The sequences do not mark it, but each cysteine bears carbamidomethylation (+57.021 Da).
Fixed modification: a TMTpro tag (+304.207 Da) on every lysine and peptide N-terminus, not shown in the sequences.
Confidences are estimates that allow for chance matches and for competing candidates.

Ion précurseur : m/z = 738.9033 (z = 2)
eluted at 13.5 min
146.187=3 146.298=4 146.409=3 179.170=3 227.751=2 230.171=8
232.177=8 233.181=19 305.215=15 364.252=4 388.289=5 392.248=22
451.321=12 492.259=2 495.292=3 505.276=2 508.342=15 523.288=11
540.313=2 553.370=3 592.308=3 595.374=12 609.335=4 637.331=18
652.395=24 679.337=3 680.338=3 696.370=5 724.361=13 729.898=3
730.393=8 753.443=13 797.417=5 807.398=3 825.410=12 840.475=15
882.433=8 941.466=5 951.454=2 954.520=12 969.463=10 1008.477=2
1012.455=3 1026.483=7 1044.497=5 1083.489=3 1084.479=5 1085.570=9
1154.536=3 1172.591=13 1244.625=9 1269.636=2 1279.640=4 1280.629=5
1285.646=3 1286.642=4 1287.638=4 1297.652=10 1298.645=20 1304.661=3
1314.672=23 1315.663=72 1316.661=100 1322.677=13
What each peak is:
whole tag 305.22
a1 364.25
b1 392.25
y1 451.32
a2 495.29
b2-H2O 505.28
y2 508.34
b2 523.29
y3 595.37
a3 609.34
b3 637.33
y4 652.40
a4 696.37
b4 724.36
prec-H2O(2+) 729.90
prec-NH3(2+) 730.39
y5 753.44
a5 797.42
b5-H2O 807.40
b5 825.41
y6 840.48
b6 882.43
a7 941.47
b7-H2O 951.45
y7 954.52
b7 969.46
b8-H2O 1008.48
b8 1026.48
Assignment: SMNSTGSGK 99%
Molecular formula: C48[13C]14H107N13[15N]4O21S
Error: +1.4 ppm
Backbone bonds with an ion: 8 of 8
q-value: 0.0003
Source protein: Protein ITPRID2 (ITPRID2, P28290)
Protein positions: 153-161
Order not shown by the fragments: none

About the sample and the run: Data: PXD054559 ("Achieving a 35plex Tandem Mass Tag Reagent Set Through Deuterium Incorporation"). The origin of the sample is Homo sapiens. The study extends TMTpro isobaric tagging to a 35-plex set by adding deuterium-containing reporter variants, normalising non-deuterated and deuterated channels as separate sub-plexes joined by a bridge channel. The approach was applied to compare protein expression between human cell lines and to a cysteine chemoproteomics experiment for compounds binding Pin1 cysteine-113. The sample: material: cells. Enzyme used for proteolysis: trypsin. Fragmentation: HCD.